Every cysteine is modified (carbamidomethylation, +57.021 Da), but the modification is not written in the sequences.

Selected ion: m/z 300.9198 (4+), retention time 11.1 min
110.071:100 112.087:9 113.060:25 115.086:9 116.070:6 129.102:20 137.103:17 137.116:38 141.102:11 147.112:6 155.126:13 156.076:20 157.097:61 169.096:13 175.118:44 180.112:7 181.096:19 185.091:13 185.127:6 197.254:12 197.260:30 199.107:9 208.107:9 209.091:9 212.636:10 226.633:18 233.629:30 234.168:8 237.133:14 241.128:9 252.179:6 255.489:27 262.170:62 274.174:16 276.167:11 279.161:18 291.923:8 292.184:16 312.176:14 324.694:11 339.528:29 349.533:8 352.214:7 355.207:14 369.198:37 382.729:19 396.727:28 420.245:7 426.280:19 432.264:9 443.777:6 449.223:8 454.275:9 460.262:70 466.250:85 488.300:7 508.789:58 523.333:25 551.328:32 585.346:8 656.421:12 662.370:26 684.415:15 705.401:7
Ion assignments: 175.118 (y1 +R) | 312.176 (y2 +H) | 369.198 (y3 +G) | 466.250 (y4 +P) | 233.629 (y4^2) | 662.370 (y6 +PV) | 460.262 (y8^2 +TR) | 508.789 (y9^2 +P) | 339.528 (y9^3) | 279.161 (y10^4 +P) | 185.091 (b2 +SP) | 449.223 (y4-NH3) | 157.097 (a2) | 181.096 (int. PT-H2O) | 199.107 (int. PT) | 355.207 (int. PTR) | 454.275 (int. TRPV) | 551.328 (int. PTRPV) | 110.071 (H immonium) | 112.087 (R-NH3 immonium)
Sequence: SPPTRPVPGHR, probability 0.99
Modifications: none; Formula: C52H85N19O14; Error: -1.9 ppm; Matched intensity: 51%; From protein: Protein sprouty homolog 1 (SPRY1, O43609); Organism: Homo sapiens; Order taken from the database: T4-R5, P6-V7

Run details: Origin (species): Homo sapiens. Sample details: strain: HEK293; material: cells; method: SILAC labelling; fraction: 04. Digestion was done with trypsin. Fragmentation was carried out by HCD.